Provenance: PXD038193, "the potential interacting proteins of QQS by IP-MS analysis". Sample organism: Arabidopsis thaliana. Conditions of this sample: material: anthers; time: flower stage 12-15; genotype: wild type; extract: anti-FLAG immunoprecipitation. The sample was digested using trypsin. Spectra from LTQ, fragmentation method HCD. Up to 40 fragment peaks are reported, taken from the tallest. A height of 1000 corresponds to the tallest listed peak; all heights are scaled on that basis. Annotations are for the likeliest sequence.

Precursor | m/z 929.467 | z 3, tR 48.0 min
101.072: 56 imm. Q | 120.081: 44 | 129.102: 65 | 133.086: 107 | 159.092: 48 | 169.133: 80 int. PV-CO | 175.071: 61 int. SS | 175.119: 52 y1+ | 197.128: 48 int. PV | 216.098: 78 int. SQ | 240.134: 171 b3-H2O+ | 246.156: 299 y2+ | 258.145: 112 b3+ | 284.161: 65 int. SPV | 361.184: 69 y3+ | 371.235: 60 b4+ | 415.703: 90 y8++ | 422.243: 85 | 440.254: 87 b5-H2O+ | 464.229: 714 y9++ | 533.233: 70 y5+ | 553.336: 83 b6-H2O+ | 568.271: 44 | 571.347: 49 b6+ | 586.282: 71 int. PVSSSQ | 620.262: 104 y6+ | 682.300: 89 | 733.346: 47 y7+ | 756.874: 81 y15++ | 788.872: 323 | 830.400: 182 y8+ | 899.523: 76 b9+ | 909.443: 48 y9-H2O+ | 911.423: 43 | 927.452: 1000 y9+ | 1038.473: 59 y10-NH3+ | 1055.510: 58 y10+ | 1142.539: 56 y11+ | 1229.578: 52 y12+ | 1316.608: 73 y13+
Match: ASVLSLSQLQC[+57.0215]SPVSSSQPPLSGDDAR
Confidence: probable, 90%
Modified residues: carbamidomethylation on C11 | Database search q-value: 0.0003 | Observed mass: 2785.379 Da